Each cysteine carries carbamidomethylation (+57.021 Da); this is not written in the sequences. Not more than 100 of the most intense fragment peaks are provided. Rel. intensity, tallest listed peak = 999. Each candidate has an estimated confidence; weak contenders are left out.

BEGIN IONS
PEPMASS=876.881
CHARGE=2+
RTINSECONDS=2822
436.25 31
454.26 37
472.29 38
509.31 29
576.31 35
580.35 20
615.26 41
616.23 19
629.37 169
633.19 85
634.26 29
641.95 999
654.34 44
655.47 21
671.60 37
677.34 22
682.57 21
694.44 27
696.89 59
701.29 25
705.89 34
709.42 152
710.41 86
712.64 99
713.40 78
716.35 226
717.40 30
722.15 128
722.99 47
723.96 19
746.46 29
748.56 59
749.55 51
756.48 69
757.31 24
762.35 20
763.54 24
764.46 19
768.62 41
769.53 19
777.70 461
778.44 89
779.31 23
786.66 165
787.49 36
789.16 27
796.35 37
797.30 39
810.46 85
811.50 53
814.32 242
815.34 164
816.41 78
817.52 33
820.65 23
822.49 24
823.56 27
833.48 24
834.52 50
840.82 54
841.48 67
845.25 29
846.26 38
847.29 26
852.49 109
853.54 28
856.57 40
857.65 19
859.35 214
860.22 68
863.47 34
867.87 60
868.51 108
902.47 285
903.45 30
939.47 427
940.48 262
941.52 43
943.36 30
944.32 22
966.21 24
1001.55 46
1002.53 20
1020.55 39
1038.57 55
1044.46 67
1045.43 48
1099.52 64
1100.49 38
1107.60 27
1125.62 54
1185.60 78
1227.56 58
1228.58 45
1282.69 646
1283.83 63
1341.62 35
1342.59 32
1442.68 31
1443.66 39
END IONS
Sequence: (pyro)-QQIRAETECQNTEY, very high
Modifications: cyclisation to pyroglutamate on the N-terminus | Formula: C71H109N21O29S | Explained intensity: 28% | Backbone bonds with an ion: 8 of 13 | Species: Homo sapiens | Order not fixed by the main ion series: Q1-A5, Q10-N11
Ions assigned: 654.34 y5 | 814.32 y6 | 943.36 y7 | 1044.46 y8 | 580.35 b5 | 709.42 b6 | 810.46 b7 | 939.47 b8 | 1099.52 b9 | 1341.62 b11 | 1442.68 b12 | 722.15 b12²⁺ | 786.66 b13²⁺ | 796.35 y6-H2O | 797.30 y6-NH3 | 655.47 y5 iso1 | 710.41 b6 iso1 | 811.50 b7 iso1 | 815.34 y6 iso1 | 940.48 b8 iso1 | 944.32 y7 iso1 | 1045.43 y8 iso1 | 1100.49 b9 iso1 | 1342.59 b11 iso1

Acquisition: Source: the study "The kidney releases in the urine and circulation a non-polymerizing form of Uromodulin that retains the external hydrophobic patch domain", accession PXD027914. Taxon: Homo sapiens. Sample details: method: Orbitrap Fusion Lumos, chymotrypsin digest, CID. The peptides result from digestion with chymotrypsin. Fragmentation method: CID. Fragment tolerance: 0.5 m/z.